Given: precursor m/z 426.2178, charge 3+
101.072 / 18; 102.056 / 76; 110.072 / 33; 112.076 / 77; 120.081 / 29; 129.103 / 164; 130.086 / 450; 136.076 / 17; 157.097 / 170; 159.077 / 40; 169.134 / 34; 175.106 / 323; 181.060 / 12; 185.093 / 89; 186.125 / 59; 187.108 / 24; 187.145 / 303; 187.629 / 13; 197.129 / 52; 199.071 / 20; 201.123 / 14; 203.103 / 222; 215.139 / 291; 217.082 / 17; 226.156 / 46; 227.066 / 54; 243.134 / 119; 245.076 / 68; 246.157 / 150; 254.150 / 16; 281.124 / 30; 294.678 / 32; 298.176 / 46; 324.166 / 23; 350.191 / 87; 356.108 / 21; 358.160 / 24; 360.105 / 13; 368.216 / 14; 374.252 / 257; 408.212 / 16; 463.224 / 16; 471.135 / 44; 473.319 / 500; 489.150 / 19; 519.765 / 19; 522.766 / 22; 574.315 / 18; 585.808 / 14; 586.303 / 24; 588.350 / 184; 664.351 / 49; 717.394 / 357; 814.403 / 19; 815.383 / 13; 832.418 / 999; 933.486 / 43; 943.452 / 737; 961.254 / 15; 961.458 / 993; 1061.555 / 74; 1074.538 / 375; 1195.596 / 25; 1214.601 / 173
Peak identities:
832.418  y7
961.458  y8
943.452  y8-H2O
473.319  y4
1074.538  y9
717.394  y6
175.106  a2
187.145  internal TI-CO
215.139  internal TI
374.252  y3
203.103  b2
588.350  y5
246.157  y2
243.134  internal IE
185.093  b2-H2O
350.191  y6-H2O 2+
102.056  imm(E)
245.076  internal ED
227.066  internal ED-H2O
197.129  internal TI-H2O
298.176  b3-H2O
294.678  y5 2+
358.160  internal IED
814.403  y7-H2O
489.150  internal EDED
217.082  internal ED-CO
815.383  y7-NH3
360.105  internal DED
187.629  y3 2+
Suggested sequence: TTIEDEDVKAR (prob. 99%)
Theoretical neutral mass: 1275.6307 Da
Share of listed intensity explained: 78%
Cleavages seen: 8 of 10
Protein match: Calcium/calmodulin-dependent protein kinase type II subunit delta (CAMK2D, Q13557)
Position in protein: 336-346
Species: Homo sapiens
Precursor neutral mass: 1275.632 Da

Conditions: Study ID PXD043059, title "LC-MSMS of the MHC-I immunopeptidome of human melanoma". The sample analysed here came from Homo sapiens. Recorded for this sample: extract: MHC class I immunoprecipitated peptides. The spectra come from peptides that were not subjected to protease digestion. Run on orbitrap.